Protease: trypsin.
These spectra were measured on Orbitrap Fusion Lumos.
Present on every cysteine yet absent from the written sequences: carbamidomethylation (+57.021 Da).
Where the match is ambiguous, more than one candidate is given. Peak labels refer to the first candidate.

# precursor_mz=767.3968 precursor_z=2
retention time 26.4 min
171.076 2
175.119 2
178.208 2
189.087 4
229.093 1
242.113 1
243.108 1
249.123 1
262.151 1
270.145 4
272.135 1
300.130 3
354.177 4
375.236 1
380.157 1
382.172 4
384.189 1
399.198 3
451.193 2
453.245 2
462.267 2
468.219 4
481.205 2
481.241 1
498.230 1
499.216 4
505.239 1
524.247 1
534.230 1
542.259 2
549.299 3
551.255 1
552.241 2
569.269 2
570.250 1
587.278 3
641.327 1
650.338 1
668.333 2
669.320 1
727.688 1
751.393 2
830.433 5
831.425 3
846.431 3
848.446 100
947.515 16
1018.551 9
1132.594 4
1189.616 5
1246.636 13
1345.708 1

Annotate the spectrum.
- b2-H2O, 171.076
- y1, 175.119
- b2, 189.087
- int GGN, 229.093
- int GNA, 243.108
- y2, 262.151
- b3-H2O, 270.145
- int GGNA, 300.130
- y3, 375.236
- b5-H2O, 384.189
- y4, 462.267
- b6-H2O, 498.230
- b6-NH3, 499.216
- y5, 549.299
- b7-H2O, 569.269
- b7-NH3, 570.250
- b7, 587.278
- b8-H2O, 668.333
- b8-NH3, 669.320
- y7, 751.393
- y8-H2O, 830.433
- y8-NH3, 831.425
- y8, 848.446
- y9, 947.515
- y10, 1018.551
- y11, 1132.594
- y12, 1189.616
- y13, 1246.636
- y14, 1345.708

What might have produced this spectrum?
TSVGGNAVPTTSSISR - firm